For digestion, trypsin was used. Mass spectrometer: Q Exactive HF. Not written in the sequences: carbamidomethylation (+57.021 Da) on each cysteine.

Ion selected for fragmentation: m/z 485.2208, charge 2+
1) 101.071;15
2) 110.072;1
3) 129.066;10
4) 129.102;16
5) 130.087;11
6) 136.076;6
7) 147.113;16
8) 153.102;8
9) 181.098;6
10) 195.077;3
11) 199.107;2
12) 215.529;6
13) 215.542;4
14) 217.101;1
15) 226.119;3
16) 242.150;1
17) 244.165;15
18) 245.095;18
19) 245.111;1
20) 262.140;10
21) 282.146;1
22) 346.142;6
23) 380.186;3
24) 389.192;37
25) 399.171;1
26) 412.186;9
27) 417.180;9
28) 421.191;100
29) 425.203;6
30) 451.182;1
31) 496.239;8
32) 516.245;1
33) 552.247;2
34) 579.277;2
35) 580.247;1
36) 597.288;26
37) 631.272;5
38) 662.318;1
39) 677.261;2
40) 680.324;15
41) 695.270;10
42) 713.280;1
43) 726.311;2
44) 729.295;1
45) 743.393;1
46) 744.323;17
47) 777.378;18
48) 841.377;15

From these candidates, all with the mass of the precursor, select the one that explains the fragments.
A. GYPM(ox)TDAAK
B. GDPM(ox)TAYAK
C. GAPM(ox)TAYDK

GAPM(ox)TAYDK, option C.

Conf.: 99%
Ions assigned: y1 = 147.113, y2 = 262.140, y3 = 425.203, y4 = 496.239, y5 = 597.288, y6 = 744.323, y7 = 841.377, y7²⁺ = 421.191, b2 = 129.066, b3 = 226.119, y1-H2O = 129.102, y1-NH3 = 130.087, y2-NH3 = 245.111, y5-H2O = 579.277, y6-CH4SO = 680.324, y6-H2O = 726.311, y7-CH4SO = 777.378, y7-CH4SO²⁺ = 389.192, y7-H2O²⁺ = 412.186, a2 = 101.071, int PM(ox)-CO = 217.101, int PM(ox) = 245.095, int PM(ox)T = 346.142, int APM(ox)T = 417.180, int TAYD = 451.182, int PM(ox)TAY = 580.247, int PM(ox)TAYD = 695.270, immonium Y = 136.076